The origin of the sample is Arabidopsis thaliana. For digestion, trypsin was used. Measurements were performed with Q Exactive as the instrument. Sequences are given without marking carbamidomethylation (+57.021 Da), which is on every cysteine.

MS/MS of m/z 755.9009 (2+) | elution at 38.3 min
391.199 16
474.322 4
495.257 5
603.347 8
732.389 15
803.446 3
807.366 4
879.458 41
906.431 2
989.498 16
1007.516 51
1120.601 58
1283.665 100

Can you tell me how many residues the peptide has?
It contains 12 residues.

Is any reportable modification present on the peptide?
No.

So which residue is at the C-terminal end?
R, arginine.

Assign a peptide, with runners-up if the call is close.
1) NIYLQFEEISVR | 99%

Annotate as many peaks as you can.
[(391.199, "b(3)"), (495.257, "y(8)-H2O++"), (603.347, "y(5)"), (732.389, "y(6)"), (879.458, "y(7)"), (989.498, "y(8)-H2O"), (1007.516, "y(8)"), (1120.601, "y(9)"), (1283.665, "y(10)")]